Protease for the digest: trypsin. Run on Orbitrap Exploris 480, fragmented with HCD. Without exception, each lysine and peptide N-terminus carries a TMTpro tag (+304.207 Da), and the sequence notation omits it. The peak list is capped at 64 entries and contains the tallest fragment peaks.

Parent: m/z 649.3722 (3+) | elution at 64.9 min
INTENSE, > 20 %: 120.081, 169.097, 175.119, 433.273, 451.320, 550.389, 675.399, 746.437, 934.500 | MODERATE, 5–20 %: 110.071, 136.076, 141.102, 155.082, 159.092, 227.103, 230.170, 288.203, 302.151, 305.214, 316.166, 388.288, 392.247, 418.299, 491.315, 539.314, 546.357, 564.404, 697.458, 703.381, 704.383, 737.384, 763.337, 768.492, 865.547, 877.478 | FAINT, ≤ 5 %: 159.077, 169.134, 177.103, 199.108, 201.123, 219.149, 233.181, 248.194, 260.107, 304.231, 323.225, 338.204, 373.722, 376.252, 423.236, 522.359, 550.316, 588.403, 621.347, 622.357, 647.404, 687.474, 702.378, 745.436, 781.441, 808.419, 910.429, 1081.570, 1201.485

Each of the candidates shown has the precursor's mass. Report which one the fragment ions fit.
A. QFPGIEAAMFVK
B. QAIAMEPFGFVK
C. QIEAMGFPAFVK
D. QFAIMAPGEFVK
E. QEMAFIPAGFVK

It is C, QIEAMGFPAFVK. Matches (b and y ions) = 5 for A, 4 for B, 12 for C, 4 for D and 4 for E.

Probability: 99%
Fragment annotation: {"451.320": "y1", "550.389": "y2", "697.458": "y3", "768.492": "y4", "865.547": "y5", "433.273": "b1", "546.357": "b2", "675.399": "b3", "746.437": "b4", "877.478": "b5", "934.500": "b6", "1081.570": "b7", "647.404": "a3", "141.102": "int PA-CO", "169.097": "int PA", "260.107": "int AMG", "302.151": "int GFP", "316.166": "int FPA", "120.081": "immonium F", "305.214": "intact tag"}